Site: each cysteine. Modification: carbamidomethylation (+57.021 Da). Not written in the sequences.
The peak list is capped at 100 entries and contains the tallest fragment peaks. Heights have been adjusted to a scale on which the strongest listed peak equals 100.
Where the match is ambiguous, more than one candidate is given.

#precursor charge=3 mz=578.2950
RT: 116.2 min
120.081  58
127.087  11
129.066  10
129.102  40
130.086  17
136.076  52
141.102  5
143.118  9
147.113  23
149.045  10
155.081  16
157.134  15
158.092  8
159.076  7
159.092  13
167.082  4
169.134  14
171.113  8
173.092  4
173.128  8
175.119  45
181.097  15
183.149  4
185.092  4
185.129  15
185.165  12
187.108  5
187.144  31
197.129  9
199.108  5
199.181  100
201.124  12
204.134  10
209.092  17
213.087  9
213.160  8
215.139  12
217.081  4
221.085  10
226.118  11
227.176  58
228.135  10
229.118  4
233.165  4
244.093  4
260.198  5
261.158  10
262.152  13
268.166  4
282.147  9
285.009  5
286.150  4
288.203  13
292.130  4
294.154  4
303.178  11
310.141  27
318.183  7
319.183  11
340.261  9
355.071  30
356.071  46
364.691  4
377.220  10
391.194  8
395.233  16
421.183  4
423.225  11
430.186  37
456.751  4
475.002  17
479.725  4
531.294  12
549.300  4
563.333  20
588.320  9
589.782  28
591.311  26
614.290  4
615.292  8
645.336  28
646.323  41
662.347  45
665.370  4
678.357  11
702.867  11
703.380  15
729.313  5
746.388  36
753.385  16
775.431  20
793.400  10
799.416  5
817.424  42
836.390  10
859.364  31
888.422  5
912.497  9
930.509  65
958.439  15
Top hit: RGHTYEDVLASIESR [90%]; else EPTLLNRDDDFIQR picked at isotope +1 [5%]
More than one peptide fits the precursor and some of the fragments.
Elemental formula: C73H117N23O26
Calculated mass: 1731.8540 Da
Precursor error: +5.3 ppm
Share of listed intensity explained: 20%
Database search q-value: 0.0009
Annotated peaks under the best match: 136.08 -> imm. Y, 158.09 -> y1-NH3+, 175.12 -> y1+, 262.15 -> y2+, 391.19 -> y3+, 421.18 -> b7-H2O++, 430.19 -> b7++, 479.73 -> b8++, 591.31 -> y5+, 615.29 -> b5+, 662.35 -> y6+, 775.43 -> y7+, 859.36 -> b7+, 958.44 -> b8+

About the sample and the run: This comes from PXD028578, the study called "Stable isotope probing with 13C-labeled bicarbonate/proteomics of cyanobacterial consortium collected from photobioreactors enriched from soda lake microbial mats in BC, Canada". Cleaved with trypsin. Fragmentation: HCD; instrument: Q Exactive.